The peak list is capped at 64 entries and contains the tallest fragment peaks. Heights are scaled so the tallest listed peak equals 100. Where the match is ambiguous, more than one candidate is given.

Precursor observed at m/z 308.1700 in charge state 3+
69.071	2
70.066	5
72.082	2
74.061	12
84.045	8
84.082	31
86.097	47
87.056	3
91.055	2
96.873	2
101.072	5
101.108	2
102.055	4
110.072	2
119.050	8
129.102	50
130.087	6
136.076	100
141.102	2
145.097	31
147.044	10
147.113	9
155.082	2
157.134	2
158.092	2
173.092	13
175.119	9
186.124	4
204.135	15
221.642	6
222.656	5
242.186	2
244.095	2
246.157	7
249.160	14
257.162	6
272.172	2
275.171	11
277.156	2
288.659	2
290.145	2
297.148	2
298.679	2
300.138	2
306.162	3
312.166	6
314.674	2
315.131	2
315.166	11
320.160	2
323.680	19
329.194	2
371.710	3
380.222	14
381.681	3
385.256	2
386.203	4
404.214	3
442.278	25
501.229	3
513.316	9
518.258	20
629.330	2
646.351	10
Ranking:
- YIKNEAGK | 90%
Elemental formula: C41H67N11O13 | Precursor mass error: -4.1 ppm | Share of listed intensity explained: 70% | Cleavages seen: 7 of 7 | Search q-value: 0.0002 | Neutral mass: 921.488 Da | Order taken from the database: none
Peak labels: Y immonium = 136.076; y1-H2O = 129.102; L/I immonium = 86.097; K-NH3 immonium = 84.082; y5 = 518.258; y6^2 = 323.680; y2 = 204.135; y7^2 = 380.222; a2 = 249.160; y1^2 = 74.061; y3 = 275.171; y6-NH3^2 = 315.166; y6 = 646.351; y1 = 147.113; E-H2O immonium = 84.045; y1-NH3 = 130.087; y3-H2O = 257.162; E immonium = 102.055; y2-H2O = 186.124; y4-H2O = 386.203; y4 = 404.214; y7-NH3^2 = 371.710; y5-NH3 = 501.229; N immonium = 87.056; int. NE = 244.095; int. IK = 242.186; y6-NH3 = 629.330; K immonium = 101.108; b2 = 277.156; y6-H2O^2 = 314.674; int. NEA = 315.131

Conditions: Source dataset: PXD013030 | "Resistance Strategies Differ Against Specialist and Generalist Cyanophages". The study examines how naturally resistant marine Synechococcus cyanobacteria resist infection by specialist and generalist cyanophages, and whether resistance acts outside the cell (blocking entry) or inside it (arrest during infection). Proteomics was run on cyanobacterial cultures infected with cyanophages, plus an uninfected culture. Protease for the digest: trypsin. The instrument in this experiment was Q Exactive; ions were fragmented by HCD.